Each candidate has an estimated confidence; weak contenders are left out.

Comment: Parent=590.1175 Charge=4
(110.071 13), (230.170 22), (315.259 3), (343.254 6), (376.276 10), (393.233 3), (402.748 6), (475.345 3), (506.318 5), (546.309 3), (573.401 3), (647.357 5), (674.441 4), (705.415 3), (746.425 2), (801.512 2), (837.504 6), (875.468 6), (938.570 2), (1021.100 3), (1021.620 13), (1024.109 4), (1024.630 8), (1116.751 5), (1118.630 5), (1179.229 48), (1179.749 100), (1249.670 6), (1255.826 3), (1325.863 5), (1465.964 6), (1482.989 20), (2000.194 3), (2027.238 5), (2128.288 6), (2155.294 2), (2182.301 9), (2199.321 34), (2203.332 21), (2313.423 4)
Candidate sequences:
* [TMT6plex]-TTNTVEPLRGNLVK[TMT6plex]K[TMT6plex] [confident]
PTMs: a TMT 6/10/11-plex tag on the N-terminus, a TMT 6/10/11-plex tag on K14 and a TMT 6/10/11-plex tag on K15; Chemical formula: C96[13C]12H188N25[15N]3O29; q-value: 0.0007; Protein: Lymphocyte antigen 6D (LY6D, Q14210); Neutral mass: 2356.441 Da; Order taken from the database: T2-N3, P7-R9, G10-K14
Fragment matches:
  376.276 y(1)
  1116.751 y(6)
  1482.989 y(9)
  2027.238 y(14)
  546.309 b(3)
  647.357 b(4)
  746.425 b(5)
  875.468 b(6)
  1255.826 y(7)-NH3
  1465.964 y(9)-NH3
  1179.229 parent²⁺
  230.170 tag ion

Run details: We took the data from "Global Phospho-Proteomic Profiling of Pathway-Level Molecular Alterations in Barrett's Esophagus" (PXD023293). Sample from Homo sapiens. Sample details: material: esophageal biopsy; multiplexed: Barrett's esophagus, paired adjacent normal and non-Barrett's control biopsies. The proteins underwent trypsin digestion. Acquisition was done on Q Exactive HF-X. Peaks come from MaxQuant's processed lists, in which most multiply charged fragments are given as 1+.